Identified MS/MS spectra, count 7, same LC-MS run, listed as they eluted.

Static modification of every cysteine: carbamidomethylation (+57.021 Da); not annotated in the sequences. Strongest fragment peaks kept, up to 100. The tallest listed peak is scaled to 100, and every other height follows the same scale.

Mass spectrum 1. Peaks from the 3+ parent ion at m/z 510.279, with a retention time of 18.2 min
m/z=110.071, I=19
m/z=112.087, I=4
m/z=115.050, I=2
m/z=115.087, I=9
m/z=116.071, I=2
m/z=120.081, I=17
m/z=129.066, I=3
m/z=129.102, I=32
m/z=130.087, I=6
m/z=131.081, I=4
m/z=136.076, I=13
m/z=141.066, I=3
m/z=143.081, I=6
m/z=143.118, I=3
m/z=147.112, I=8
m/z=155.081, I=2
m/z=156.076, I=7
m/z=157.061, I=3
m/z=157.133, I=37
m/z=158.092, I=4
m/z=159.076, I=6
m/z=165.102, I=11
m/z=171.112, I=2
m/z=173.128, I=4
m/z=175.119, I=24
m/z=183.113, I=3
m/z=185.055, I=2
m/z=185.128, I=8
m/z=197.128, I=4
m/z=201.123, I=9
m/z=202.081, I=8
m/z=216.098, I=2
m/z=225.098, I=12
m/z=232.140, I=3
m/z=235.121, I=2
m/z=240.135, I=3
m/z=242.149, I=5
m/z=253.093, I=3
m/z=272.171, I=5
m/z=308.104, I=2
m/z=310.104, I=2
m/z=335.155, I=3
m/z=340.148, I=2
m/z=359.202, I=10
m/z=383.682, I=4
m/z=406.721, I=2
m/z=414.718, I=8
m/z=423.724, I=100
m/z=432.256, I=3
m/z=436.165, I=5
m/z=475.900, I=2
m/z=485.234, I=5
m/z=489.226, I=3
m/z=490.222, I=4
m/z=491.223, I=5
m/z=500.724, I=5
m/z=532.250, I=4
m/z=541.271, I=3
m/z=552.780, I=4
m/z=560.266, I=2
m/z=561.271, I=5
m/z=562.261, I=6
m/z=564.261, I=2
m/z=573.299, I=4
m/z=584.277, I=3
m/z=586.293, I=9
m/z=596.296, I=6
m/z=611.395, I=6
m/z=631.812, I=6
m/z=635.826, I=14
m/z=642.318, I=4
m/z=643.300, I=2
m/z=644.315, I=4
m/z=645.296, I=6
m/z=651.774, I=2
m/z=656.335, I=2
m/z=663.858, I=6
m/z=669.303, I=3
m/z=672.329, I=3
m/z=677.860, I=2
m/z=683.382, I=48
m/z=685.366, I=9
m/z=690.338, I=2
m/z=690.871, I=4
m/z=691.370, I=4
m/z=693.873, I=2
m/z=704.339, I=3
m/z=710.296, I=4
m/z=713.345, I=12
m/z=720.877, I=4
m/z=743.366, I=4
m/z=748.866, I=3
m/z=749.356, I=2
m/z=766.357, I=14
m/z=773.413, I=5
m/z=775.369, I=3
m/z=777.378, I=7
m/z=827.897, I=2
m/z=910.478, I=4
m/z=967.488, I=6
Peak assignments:
m/z 423.724: y(7) 2+
m/z 683.382: b(7)
m/z 175.119: y(1)
m/z 635.826: y(11)-NH3 2+
m/z 359.202: y(6) 2+
m/z 685.366: y(12)-NH3 2+
m/z 586.293: y(10)-NH3 2+
m/z 115.087: a(2)
m/z 414.718: y(7)-H2O 2+
m/z 143.081: b(2)
m/z 242.149: b(3)
m/z 112.087: Imm-R-NH3
m/z 720.877: y(13)-NH3 2+
m/z 158.092: y(1)-NH3
m/z 432.256: y(4)
m/z 677.860: b(13) 2+
m/z 693.873: y(12) 2+
Assignment: AAVVARDERESGLR [very likely, 90%]
PTMs: none
Share of listed intensity explained: 37%
Bond coverage: 6 of 13

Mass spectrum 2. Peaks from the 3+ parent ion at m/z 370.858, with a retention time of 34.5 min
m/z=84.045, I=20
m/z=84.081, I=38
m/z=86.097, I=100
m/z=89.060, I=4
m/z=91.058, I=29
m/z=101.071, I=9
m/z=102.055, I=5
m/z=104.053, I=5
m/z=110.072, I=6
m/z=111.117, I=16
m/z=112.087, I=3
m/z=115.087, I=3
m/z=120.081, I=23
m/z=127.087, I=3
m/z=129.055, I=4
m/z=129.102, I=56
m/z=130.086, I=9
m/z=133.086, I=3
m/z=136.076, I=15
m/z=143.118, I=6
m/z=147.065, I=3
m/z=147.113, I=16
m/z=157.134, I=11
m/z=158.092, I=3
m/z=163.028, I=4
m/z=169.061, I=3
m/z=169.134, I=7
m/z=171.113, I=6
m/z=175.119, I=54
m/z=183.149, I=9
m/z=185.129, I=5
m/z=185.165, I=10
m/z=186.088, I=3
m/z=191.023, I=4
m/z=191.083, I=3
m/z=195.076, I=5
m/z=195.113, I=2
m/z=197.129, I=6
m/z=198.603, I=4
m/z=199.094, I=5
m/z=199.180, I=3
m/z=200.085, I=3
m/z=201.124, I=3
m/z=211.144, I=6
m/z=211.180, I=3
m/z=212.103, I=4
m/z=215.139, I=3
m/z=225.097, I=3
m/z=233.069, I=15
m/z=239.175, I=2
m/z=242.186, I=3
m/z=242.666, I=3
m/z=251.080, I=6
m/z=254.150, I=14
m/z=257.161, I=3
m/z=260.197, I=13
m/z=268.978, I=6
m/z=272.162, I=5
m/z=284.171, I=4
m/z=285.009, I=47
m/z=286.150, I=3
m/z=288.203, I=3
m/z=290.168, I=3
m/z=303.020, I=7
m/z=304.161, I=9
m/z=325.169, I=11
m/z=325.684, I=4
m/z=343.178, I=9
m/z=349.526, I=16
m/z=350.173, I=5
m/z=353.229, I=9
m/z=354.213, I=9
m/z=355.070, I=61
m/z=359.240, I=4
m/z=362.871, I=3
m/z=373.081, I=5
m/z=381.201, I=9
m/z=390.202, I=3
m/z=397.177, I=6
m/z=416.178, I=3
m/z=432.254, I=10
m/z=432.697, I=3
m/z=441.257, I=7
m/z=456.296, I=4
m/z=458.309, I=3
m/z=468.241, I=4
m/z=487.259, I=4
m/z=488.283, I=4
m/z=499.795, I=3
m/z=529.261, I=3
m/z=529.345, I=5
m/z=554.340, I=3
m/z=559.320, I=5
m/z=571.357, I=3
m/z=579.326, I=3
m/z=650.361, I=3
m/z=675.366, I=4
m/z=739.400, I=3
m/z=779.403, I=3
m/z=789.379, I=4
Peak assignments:
m/z 86.097: Imm-L/I
m/z 175.119: y(1)
m/z 84.081: Imm-K-NH3
m/z 120.081: Imm-F
m/z 84.045: Imm-E-H2O
m/z 349.526: prec-CH4SO 3+
m/z 432.254: y(3)
m/z 381.201: y(6)-H2O 2+
m/z 304.161: y(2)
m/z 104.053: Imm-M
m/z 102.055: Imm-E
m/z 325.684: y(5) 2+
m/z 158.092: y(1)-NH3
m/z 286.150: y(2)-H2O
m/z 191.083: a(2)
m/z 650.361: y(5)
m/z 579.326: y(4)
m/z 112.087: Imm-R-NH3
m/z 390.202: y(6) 2+
m/z 290.168: y(4) 2+
m/z 779.403: y(6)
Assignment: M(ox)AIEAFKER [near certain, 99%]
PTMs: oxidation on M1
Share of listed intensity explained: 34%
Bond coverage: 6 of 8

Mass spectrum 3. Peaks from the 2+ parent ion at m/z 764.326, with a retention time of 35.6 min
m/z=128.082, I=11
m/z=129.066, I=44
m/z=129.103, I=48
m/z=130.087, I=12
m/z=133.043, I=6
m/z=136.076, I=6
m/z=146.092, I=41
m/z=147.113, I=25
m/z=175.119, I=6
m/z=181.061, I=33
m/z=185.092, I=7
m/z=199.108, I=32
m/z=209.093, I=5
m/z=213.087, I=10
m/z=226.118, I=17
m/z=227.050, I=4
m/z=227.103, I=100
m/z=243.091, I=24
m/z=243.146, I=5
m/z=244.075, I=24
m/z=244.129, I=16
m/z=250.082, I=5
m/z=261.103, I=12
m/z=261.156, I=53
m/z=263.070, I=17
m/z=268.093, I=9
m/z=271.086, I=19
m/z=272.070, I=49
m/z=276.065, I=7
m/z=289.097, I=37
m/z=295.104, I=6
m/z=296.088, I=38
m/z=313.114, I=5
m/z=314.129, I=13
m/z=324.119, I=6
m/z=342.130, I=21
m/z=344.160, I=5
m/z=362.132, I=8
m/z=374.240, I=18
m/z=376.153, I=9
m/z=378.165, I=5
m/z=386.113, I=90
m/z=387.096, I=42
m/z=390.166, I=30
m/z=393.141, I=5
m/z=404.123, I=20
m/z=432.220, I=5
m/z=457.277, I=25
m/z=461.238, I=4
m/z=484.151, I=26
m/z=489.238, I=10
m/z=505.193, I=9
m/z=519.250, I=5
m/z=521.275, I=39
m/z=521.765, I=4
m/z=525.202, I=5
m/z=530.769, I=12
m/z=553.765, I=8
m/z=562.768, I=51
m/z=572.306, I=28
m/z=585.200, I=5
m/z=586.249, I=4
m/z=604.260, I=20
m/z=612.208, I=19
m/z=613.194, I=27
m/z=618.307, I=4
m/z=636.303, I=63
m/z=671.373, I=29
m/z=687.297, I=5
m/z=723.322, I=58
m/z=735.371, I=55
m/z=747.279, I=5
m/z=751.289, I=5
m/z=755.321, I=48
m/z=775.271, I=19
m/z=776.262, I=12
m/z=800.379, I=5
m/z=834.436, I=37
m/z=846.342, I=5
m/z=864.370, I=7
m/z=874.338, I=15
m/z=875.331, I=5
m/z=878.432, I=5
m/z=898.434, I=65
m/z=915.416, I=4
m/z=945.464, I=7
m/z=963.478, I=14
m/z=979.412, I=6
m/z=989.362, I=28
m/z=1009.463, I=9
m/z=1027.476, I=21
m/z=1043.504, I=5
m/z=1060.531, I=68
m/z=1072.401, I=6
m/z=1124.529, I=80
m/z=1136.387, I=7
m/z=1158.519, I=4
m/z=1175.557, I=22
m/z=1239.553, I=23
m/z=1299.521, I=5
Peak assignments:
m/z 227.103: internal PE
m/z 386.113: b(3)-H2O
m/z 1124.529: y(9)
m/z 1060.531: y(9)-CH4SO
m/z 898.434: y(7)
m/z 636.303: y(5)
m/z 735.371: y(6)
m/z 261.156: y(2)
m/z 562.768: y(9) 2+
m/z 272.070: b(2)-NH3
m/z 129.103: y(1)-H2O
m/z 755.321: prec-H2O 2+
m/z 387.096: b(3)-NH3
m/z 521.275: y(4)
m/z 289.097: b(2)
m/z 834.436: y(7)-CH4SO
m/z 199.108: internal PE-CO
m/z 390.166: internal PEY
m/z 671.373: y(6)-CH4SO
m/z 572.306: y(5)-CH4SO
m/z 989.362: b(8)-H2O
m/z 613.194: b(5)-NH3
m/z 484.151: b(4)-NH3
m/z 147.113: y(1)
m/z 457.277: y(4)-CH4SO
m/z 1239.553: y(10)
m/z 1175.557: y(10)-CH4SO
m/z 1027.476: y(8)
m/z 342.130: internal DPE
m/z 604.260: internal PEYVD
m/z 404.123: b(3)
m/z 271.086: b(2)-H2O
m/z 775.271: b(6)-H2O
m/z 612.208: b(5)-H2O
m/z 374.240: y(3)
m/z 263.070: internal DM(ox)
m/z 244.129: y(2)-NH3
m/z 874.338: b(7)-H2O
m/z 963.478: y(8)-CH4SO
m/z 130.087: y(1)-NH3
m/z 530.769: y(9)-CH4SO 2+
m/z 776.262: b(6)-NH3
m/z 261.103: a(2)
m/z 489.238: internal PEYV
m/z 213.087: internal DP
m/z 1009.463: y(8)-H2O
m/z 505.193: internal DPEY
m/z 376.153: internal DM(ox)L
m/z 553.765: y(9)-H2O 2+
m/z 276.065: internal CD
m/z 185.092: internal DP-CO
m/z 136.076: Imm-Y
m/z 133.043: Imm-C(cam)
m/z 324.119: internal DPE-H2O
m/z 875.331: b(7)-NH3
m/z 209.093: internal PE-H2O
m/z 378.165: internal YVD
m/z 525.202: internal YVDM(ox)
m/z 243.146: y(2)-H2O
Assignment: QCDPEYVDM(ox)LNK [near certain, 99%]
PTMs: oxidation on M9
Share of listed intensity explained: 77%
Bond coverage: 10 of 11
Protein match: Zinc-finger protein (Moth_1192, Q2RJ83)

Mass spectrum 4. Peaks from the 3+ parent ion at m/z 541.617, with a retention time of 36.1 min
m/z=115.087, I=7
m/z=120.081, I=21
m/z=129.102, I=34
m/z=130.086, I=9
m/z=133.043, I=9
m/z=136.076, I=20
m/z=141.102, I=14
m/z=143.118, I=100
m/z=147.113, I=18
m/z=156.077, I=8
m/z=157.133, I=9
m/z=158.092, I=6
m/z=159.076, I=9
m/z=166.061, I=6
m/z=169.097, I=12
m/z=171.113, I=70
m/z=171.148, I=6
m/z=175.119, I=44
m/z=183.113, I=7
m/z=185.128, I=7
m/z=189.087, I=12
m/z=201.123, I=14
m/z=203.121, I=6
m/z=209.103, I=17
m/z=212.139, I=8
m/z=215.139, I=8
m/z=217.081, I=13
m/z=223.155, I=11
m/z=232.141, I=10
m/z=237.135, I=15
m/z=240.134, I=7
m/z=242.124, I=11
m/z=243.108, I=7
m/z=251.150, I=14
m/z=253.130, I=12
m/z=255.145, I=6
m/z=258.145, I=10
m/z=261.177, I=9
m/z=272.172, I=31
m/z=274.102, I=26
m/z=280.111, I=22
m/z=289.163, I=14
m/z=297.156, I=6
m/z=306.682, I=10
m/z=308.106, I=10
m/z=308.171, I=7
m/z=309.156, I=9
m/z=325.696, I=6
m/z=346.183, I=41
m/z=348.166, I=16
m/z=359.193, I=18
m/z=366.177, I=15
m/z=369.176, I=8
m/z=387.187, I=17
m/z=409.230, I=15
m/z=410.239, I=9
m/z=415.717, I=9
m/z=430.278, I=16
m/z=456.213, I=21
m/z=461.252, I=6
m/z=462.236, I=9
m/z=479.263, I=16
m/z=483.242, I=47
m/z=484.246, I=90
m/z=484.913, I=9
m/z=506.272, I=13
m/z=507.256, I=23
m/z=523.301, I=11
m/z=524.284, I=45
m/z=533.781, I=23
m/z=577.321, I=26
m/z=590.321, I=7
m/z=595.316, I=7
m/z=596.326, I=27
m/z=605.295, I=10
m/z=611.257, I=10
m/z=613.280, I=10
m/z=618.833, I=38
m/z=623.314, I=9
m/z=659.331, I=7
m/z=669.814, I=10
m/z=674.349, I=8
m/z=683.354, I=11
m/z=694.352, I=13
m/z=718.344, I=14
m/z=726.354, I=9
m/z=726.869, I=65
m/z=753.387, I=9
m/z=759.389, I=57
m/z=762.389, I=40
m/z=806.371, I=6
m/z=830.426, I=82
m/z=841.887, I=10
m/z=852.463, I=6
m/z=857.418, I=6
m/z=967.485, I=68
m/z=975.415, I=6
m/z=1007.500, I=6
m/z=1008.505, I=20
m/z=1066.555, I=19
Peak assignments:
m/z 143.118: a(2)
m/z 484.246: y(9) 2+
m/z 830.426: y(8)
m/z 171.113: b(2)
m/z 967.485: y(9)
m/z 726.869: y(14) 2+
m/z 759.389: y(7)
m/z 483.242: y(5)
m/z 175.119: y(1)
m/z 346.183: y(4)
m/z 762.389: y(15) 2+
m/z 618.833: y(12) 2+
m/z 596.326: y(6)
m/z 274.102: internal SEG
m/z 533.781: y(10) 2+
m/z 136.076: Imm-Y
m/z 1066.555: y(10)
m/z 359.193: a(4)
m/z 209.103: internal HA
m/z 387.187: b(4)
m/z 237.135: internal VH
m/z 251.150: internal IH
m/z 289.163: y(3)
m/z 217.081: internal SE
m/z 189.087: internal SE-CO
m/z 683.354: y(13) 2+
m/z 223.155: internal IH-CO
m/z 242.124: y(5) 2+
m/z 232.141: y(2)
m/z 258.145: b(3)
m/z 159.076: internal AS
m/z 415.717: y(8) 2+
m/z 753.387: y(15)-H2O 2+
m/z 484.913: y(14) 3+
m/z 369.176: b(4)-H2O
m/z 674.349: y(13)-H2O 2+
m/z 240.134: b(3)-H2O
m/z 590.321: y(11) 2+
m/z 308.171: internal VHA
m/z 158.092: y(1)-NH3
Assignment: VASEGLVHAYIHGGGR [near certain, 99%]
PTMs: none
Share of listed intensity explained: 60%
Bond coverage: 15 of 15
Protein match: Elongation factor Ts (tsf, Q2RJP2)

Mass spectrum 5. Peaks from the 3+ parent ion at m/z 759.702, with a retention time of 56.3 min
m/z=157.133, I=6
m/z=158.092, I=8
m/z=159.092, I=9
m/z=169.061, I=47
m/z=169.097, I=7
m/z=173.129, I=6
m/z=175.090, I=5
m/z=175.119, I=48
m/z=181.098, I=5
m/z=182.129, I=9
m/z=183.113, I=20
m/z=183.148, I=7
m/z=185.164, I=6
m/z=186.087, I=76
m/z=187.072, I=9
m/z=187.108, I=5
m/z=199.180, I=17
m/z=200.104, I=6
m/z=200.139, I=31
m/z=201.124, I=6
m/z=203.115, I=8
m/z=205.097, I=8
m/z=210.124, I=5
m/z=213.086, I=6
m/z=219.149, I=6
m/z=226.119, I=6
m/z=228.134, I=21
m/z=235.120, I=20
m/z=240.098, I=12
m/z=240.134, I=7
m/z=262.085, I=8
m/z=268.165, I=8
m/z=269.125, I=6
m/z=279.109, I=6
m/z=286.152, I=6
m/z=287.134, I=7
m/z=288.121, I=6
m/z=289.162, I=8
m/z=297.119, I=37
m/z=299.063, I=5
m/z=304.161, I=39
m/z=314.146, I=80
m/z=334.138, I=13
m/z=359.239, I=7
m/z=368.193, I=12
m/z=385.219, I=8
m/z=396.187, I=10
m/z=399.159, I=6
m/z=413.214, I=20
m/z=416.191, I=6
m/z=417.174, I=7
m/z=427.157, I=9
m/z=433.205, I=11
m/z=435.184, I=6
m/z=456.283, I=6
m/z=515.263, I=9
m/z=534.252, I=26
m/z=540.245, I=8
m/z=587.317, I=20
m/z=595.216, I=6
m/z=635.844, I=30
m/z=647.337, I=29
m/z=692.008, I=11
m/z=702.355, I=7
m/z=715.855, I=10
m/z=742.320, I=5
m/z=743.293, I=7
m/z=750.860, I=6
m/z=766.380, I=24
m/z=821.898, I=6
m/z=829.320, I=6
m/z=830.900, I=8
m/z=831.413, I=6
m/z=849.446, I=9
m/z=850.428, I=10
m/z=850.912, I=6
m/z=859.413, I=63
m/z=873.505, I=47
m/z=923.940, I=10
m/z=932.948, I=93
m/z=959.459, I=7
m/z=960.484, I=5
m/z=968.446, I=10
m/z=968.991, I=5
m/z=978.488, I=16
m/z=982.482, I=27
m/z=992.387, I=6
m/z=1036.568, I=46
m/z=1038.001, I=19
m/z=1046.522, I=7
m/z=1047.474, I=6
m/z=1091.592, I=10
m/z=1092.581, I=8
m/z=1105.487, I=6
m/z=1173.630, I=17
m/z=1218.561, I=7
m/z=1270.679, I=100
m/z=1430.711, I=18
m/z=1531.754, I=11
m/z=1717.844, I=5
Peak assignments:
m/z 1270.679: y(10)
m/z 932.948: y(15) 2+
m/z 314.146: b(3)
m/z 186.087: b(2)
m/z 859.413: y(14) 2+
m/z 175.119: y(1)
m/z 873.505: y(7)
m/z 169.061: b(2)-NH3
m/z 1036.568: y(8)
m/z 304.161: y(2)
m/z 297.119: b(3)-NH3
m/z 200.139: internal QV-CO
m/z 635.844: y(10) 2+
m/z 647.337: y(5)
m/z 982.482: y(16) 2+
m/z 534.252: y(4)
m/z 766.380: y(12) 2+
m/z 228.134: internal QV
m/z 413.214: b(4)
m/z 587.317: y(9) 2+
m/z 235.120: internal PH
m/z 1038.001: y(17)-NH3 2+
m/z 1430.711: y(11)
m/z 1173.630: y(9)
m/z 334.138: internal FGE
m/z 1531.754: y(12)
m/z 433.205: y(3)
m/z 715.855: y(11) 2+
m/z 396.187: b(4)-NH3
m/z 923.940: y(15)-H2O 2+
m/z 187.072: internal GE
m/z 205.097: internal FG
m/z 262.085: internal TC
m/z 158.092: a(2)
m/z 830.900: y(13) 2+
m/z 385.219: a(4)
m/z 287.134: y(2)-NH3
m/z 435.184: internal FGET
m/z 286.152: a(3)
m/z 821.898: y(13)-H2O 2+
m/z 288.121: internal GET
Assignment: GQQVFGETCPHYLLLTEER [near certain, 99%]
PTMs: only the fixed ones
Share of listed intensity explained: 72%
Bond coverage: 16 of 18

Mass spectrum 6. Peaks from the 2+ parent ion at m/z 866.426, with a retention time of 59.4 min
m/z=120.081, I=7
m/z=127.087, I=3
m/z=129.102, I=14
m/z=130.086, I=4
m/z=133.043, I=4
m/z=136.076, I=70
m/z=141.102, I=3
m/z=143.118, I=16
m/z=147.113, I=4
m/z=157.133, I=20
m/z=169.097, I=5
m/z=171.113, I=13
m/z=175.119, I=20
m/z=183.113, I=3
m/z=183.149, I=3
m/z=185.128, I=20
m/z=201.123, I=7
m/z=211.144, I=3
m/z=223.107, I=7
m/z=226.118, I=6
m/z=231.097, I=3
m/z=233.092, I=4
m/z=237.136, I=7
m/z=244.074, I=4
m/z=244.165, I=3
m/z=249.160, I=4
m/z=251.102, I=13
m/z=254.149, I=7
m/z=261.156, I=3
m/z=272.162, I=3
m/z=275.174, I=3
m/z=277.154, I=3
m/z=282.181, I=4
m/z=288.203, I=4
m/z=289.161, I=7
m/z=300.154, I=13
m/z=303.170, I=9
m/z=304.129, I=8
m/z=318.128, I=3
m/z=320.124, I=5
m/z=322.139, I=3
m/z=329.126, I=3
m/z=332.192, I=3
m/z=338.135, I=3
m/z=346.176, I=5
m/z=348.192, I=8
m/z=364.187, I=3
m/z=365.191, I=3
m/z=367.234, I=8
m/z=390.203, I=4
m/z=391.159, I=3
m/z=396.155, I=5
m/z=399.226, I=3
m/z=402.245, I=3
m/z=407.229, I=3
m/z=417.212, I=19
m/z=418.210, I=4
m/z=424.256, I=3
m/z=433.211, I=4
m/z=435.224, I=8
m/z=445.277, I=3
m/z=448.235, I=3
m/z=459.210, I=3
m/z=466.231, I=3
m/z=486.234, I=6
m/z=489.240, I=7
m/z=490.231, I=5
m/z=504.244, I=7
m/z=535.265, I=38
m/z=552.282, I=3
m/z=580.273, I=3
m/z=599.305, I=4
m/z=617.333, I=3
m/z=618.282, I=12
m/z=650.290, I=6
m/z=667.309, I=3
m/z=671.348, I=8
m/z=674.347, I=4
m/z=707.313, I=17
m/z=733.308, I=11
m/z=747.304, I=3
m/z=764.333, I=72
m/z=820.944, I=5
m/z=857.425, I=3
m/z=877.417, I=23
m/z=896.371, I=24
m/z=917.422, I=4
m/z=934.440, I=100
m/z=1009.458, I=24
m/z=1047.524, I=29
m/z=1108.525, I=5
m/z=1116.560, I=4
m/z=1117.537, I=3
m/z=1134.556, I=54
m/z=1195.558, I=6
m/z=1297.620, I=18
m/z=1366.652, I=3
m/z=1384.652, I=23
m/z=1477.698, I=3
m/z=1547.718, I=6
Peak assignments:
m/z 934.440: y(9)
m/z 764.333: y(7)
m/z 136.076: Imm-Y
m/z 1134.556: y(11)
m/z 535.265: y(4)
m/z 1047.524: y(10)
m/z 1384.652: y(13)
m/z 877.417: y(8)
m/z 185.128: b(2)
m/z 157.133: a(2)
m/z 175.119: y(1)
m/z 417.212: b(4)-H2O
m/z 1297.620: y(12)
m/z 707.313: y(6)
m/z 143.118: internal LG-CO
m/z 251.102: internal YS
m/z 171.113: internal LG
m/z 348.192: b(3)
m/z 435.224: b(4)
m/z 223.107: internal YS-CO
m/z 201.123: internal SL
m/z 1547.718: y(14)
m/z 650.290: y(5)
m/z 320.124: internal SYS-H2O
m/z 346.176: internal LYS-H2O
m/z 133.043: Imm-C(cam)
m/z 917.422: y(9)-NH3
m/z 288.203: y(2)
m/z 249.160: internal LY-CO
m/z 233.092: internal YS-H2O
m/z 667.309: b(6)-H2O
m/z 448.235: y(3)
m/z 338.135: internal SYS
m/z 277.154: internal LY
m/z 580.273: b(5)-H2O
m/z 407.229: a(4)
m/z 183.113: internal SL-H2O
m/z 1366.652: y(13)-H2O
m/z 459.210: y(9)-NH3 2+
m/z 747.304: y(7)-NH3
m/z 364.187: internal LYS
m/z 1117.537: y(11)-NH3
Assignment: ALYSYSLGLGGDSCLR [near certain, 99%]
PTMs: only the fixed ones
Share of listed intensity explained: 67%
Bond coverage: 14 of 15

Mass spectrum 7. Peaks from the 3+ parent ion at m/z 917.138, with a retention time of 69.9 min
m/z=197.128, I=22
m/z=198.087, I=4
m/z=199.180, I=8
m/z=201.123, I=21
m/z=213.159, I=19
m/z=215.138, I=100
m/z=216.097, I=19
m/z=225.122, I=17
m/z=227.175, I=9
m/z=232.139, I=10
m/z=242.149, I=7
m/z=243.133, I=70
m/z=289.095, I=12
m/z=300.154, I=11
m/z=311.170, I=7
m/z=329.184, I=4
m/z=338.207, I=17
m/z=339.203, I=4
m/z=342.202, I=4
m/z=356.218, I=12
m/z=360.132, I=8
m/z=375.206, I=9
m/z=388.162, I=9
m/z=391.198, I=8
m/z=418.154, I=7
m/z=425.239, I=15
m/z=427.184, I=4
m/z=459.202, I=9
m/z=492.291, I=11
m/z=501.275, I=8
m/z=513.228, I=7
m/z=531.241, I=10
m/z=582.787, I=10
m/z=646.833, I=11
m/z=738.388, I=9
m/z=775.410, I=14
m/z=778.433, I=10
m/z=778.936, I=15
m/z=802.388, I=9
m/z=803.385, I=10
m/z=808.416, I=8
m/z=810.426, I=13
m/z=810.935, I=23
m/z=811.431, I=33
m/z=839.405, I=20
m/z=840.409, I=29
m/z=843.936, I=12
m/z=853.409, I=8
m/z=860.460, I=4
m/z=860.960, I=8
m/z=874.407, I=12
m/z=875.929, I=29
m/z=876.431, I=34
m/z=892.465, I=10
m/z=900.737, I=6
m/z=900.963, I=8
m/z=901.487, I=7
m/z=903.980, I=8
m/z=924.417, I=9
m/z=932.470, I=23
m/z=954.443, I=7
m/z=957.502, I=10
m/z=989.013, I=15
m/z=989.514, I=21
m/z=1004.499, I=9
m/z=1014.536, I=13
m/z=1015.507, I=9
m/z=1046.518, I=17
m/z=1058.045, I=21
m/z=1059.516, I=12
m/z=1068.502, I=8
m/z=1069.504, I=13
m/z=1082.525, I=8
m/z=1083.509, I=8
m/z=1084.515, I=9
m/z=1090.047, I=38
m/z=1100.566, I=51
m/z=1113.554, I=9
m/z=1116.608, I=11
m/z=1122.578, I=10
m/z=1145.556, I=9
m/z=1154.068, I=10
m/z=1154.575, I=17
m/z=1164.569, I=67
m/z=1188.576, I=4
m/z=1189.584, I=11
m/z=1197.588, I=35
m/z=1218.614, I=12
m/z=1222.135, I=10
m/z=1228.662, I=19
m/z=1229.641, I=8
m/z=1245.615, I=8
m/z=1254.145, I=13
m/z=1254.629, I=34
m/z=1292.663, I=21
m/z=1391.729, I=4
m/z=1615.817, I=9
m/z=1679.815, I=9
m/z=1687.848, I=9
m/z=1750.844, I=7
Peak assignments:
m/z 215.138: a(2)
m/z 243.133: b(2)
m/z 1164.569: y(10)
m/z 1100.566: y(10)-CH4SO
m/z 1090.047: y(20) 2+
m/z 1197.588: y(22) 2+
m/z 876.431: y(16) 2+ iso1
m/z 840.409: y(15) 2+
m/z 875.929: y(16) 2+
m/z 932.470: y(17) 2+
m/z 989.514: y(18) 2+ iso1
m/z 1292.663: y(11)
m/z 201.123: internal LS
m/z 1058.045: y(20)-CH4SO 2+
m/z 839.405: y(7)
m/z 216.097: internal SQ
m/z 1228.662: y(11)-CH4SO
m/z 225.122: b(2)-H2O
m/z 338.207: b(3)-H2O
m/z 1154.575: y(21) 2+ iso1
m/z 1046.518: y(19) 2+
m/z 989.013: y(18) 2+
m/z 425.239: b(4)-H2O
m/z 775.410: y(7)-CH4SO
m/z 356.218: b(3)
m/z 843.936: y(16)-CH4SO 2+
m/z 289.095: internal AGC
m/z 646.833: y(11) 2+
m/z 492.291: y(4)
m/z 803.385: y(14)-NH3 2+
m/z 1154.068: y(21) 2+
m/z 232.139: y(2)
m/z 582.787: y(10) 2+
m/z 388.162: internal GCAV
m/z 1615.817: y(15)-CH4SO
m/z 1145.556: y(21)-NH3 2+
m/z 1679.815: y(15)
m/z 227.175: internal IL
m/z 808.416: y(15)-CH4SO 2+
m/z 199.180: internal IL-CO
m/z 360.132: internal AGCA
m/z 1245.615: y(23)-NH3 2+
m/z 1750.844: y(16)
m/z 418.154: internal SQSD
m/z 311.170: y(5) 2+
m/z 242.149: internal LAG
m/z 198.087: internal SQ-H2O
m/z 342.202: internal DLL
m/z 1188.576: y(22)-H2O 2+
m/z 1391.729: y(12)
Assignment: EILSQSDLLAGCAVKPLDM(ox)AELFGR [near certain, 99%]
PTMs: oxidation on M19
Share of listed intensity explained: 64%
Bond coverage: 16 of 24
Protein match: ABC transporter related protein (Moth_0707, Q2RKL4)

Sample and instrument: This sample is of Moorella thermoacetica ATCC 39073 origin. Conditions of this sample: strain: ATCC 39073; material: spores; treatment: sporulation at 55 °C; medium: meat liver agar; extract: total spore protein extract. Cleaved with trypsin. Run on Exactive Plus, fragmented with HCD.